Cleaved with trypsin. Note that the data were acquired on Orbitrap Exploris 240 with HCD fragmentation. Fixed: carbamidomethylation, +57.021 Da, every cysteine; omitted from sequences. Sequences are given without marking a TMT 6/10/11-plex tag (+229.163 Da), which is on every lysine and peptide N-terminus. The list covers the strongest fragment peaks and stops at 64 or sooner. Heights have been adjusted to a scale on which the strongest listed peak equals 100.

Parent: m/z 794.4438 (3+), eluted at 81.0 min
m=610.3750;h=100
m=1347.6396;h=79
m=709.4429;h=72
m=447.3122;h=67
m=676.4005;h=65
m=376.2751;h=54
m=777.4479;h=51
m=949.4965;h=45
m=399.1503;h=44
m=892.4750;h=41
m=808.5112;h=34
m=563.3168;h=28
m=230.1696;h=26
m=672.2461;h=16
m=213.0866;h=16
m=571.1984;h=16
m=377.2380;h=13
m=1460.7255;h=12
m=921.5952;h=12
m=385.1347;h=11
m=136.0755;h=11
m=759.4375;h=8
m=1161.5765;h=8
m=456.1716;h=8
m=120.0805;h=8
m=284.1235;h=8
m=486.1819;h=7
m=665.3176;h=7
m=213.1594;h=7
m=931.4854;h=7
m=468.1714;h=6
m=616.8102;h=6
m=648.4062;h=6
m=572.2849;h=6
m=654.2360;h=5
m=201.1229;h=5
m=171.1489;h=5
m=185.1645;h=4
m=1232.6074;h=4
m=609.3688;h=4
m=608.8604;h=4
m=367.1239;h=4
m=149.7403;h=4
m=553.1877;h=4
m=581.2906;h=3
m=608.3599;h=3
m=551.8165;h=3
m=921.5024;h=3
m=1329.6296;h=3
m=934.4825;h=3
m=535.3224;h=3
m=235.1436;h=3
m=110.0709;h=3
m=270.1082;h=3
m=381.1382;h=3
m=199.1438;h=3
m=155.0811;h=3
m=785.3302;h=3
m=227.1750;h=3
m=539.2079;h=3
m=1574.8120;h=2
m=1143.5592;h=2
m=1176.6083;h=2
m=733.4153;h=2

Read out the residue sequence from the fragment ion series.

The precursor at m/z 794.4438 with charge 3+ has a neutral mass of 2380.310 Da.

From the C-terminus, the y series, with water plus one proton (19.018) as its origin:
y1 376.2751: +357.2573 = K(+229.16)
y2 447.3122: +71.0371 = A
y3 610.3750: +163.0628 = Y
y4 709.4429: +99.0679 = V
y5 808.5112: +99.0683 = V
y6 921.5952: +113.0840 = L/I
The whole peptide (MH+) lies 1459.72 above the last y ion, matching a gap, not read here

b series, reading in from the N-terminus, initial value a proton (1.007):
b1 377.2380: +376.2307 = F with the terminal +229.16
b2 563.3168: +186.0788 = W
b3 676.4005: +113.0837 = L/I
b4 777.4479: +101.0474 = T
b5 892.4750: +115.0271 = a gap consistent with D
b6 949.4965: +57.0215 = G
b8 1161.5765: +212.0800 = a gap, perhaps D + P
b9 1232.6074: +71.0309 = A
b10 1347.6396: +115.0322 = D
b11 1460.7255: +113.0859 = L/I

Partial sequence: FWLT(115.0271 Da)G(212.0800 Da)ADLLVVYAK. Mass does not tell L from I, so L stands for either.

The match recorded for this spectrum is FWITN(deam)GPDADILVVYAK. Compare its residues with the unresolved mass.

Gap 115.0271 -> N(deam) (115.027)
Gap 212.0800 -> PD (212.080)
The peptide's calculated mass is 2380.308 Da.

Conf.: 0.99
Fragment annotation:
m/z 120.08: imm. F
m/z 136.08: imm. Y
m/z 155.08: GP internal
m/z 171.15: VV-CO internal
m/z 185.16: LV-CO internal
m/z 199.14: VV internal
m/z 213.09: PD internal
m/z 213.16: LV internal
m/z 227.18: IL internal
m/z 230.17: intact tag
m/z 270.11: N(deam)GP internal
m/z 284.12: PDA internal
m/z 376.28: y1
m/z 377.24: b1
m/z 385.13: N(deam)GPD internal
m/z 399.15: PDAD internal
m/z 447.31: y2
m/z 535.32: a2
m/z 563.32: b2
m/z 610.38: y3
m/z 648.41: a3
m/z 676.40: b3
m/z 709.44: y4
m/z 759.44: b4-H2O
m/z 777.45: b4
m/z 808.51: y5
m/z 892.48: b5
m/z 921.50: a6
m/z 921.60: y6
m/z 931.49: b6-H2O
m/z 949.50: b6
m/z 1143.56: b8-H2O
m/z 1161.58: b8
m/z 1232.61: b9
m/z 1329.63: b10-H2O
m/z 1347.64: b10
m/z 1460.73: b11